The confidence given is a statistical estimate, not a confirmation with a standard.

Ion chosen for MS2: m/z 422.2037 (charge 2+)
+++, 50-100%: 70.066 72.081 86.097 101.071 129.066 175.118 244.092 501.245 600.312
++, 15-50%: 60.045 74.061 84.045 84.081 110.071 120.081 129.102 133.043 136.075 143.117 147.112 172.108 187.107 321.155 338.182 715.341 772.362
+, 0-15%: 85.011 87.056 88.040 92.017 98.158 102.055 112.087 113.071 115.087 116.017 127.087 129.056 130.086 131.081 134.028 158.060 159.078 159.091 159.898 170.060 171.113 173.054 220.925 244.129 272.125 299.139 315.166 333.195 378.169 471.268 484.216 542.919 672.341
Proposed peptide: AGDVYYR, almost certain
Chemical formula: C38H54N10O12
Calculated monoisotopic mass: 842.3923 Da
Precursor mass error: +0.7 ppm
Bond coverage: 6 of 6
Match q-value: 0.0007
Organism: Homo sapiens
Neutral mass: 842.393 Da
Residues whose order the peaks leave open: none
Marked peaks: y1 at 175.12, y2 at 338.18, y3 at 501.25, y4 at 600.31, y5 at 715.34, y6 at 772.36, b2 at 129.07, b3 at 244.09, y2-NH3 at 321.16, y3-NH3 at 484.22, y6-NH3++ at 378.17, a2 at 101.07, internal GD at 173.05, internal GDV at 272.13, imm(V) at 72.08, imm(D) at 88.04, imm(R-NH3) at 112.09, imm(Y) at 136.08

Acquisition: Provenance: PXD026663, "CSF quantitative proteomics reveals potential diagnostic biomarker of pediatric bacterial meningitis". The origin of the sample is Homo sapiens. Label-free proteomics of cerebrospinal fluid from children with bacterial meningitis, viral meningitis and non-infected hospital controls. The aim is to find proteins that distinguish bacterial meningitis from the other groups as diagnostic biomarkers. Sample conditions: material: cerebrospinal fluid. Enzyme: trypsin. Data acquired on Q Exactive. Processing: isotope clusters collapsed and converted to charge 1; other peaks left as measured.